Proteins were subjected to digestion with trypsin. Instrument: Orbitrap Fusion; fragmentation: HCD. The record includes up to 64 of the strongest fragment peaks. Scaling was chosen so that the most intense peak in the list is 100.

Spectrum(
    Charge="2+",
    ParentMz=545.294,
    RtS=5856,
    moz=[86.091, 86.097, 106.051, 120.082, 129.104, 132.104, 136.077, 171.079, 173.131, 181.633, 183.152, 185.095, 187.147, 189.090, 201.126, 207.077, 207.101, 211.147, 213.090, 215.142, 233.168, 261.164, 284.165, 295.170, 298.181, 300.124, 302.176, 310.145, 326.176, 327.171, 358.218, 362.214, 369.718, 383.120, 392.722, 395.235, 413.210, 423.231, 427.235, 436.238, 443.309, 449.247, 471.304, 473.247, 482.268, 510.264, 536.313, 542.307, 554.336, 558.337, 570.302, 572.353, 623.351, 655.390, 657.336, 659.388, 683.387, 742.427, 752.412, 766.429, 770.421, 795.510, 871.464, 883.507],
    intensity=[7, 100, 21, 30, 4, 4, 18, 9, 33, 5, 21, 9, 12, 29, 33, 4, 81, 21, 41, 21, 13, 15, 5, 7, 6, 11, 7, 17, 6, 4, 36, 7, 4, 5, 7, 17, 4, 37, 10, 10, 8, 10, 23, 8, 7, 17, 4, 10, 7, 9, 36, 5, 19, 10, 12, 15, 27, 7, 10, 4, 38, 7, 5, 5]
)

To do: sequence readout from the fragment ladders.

From precursor m/z 545.294 and charge 2+, the neutral mass comes to 1088.573 Da.

b series, read from the N-terminus, beginning at a proton (1.007):
b2 201.126: +200.119 = a gap (could be L/I + S, or T + V, in either order)
b3 298.181: +97.055 = P
b4 413.210: +115.029 = D
b5 510.264: +97.054 = P
b6 623.351: +113.087 = L/I
b7 770.421: +147.070 = F
b8 883.507: +113.086 = L/I
MH+ less water exceeds the last b ion by 188.06, corresponding to a gap (could be G + M, or S + T, in either order)

So far the sequence reads [200.119 Da]PDPLFL[188.06 Da], with masses in place of the unread parts. Mass does not tell L from I, so L stands for either.

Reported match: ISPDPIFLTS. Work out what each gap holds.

Gap 200.119 -> IS (200.116)
Gap 188.06 -> TS (188.080)
Peptide mass: 1088.575 Da (calculated).

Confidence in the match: 99%
Peak labels: 106.051: y1 +S, 207.101: y2 +T, 201.126: b2 +IS, 298.181: b3 +P, 413.210: b4 +D, 510.264: b5 +P, 623.351: b6 +I, 770.421: b7 +F, 883.507: b8 +L, 189.090: y2-H2O, 302.176: y3-H2O, 449.247: y4-H2O, 659.388: y6-H2O, 871.464: y8-H2O, 752.412: b7-H2O, 173.131: a2, 482.268: a5, 742.427: a7, 183.152: PI-CO internal, 185.095: SP internal, 187.147: LT-CO internal, 211.147: PI internal, 213.090: PD internal, 215.142: LT internal, 233.168: IF-CO internal, 261.164: IF internal, 300.124: SPD internal, 310.145: PDP internal, 326.176: DPI internal, 358.218: PIF internal, 362.214: FLT internal, 423.231: PDPI internal, 471.304: PIFL internal, 473.247: DPIF internal, 570.302: PDPIF internal, 572.353: PIFLT internal, 683.387: PDPIFL internal, 86.097: imm L/I, 120.082: imm F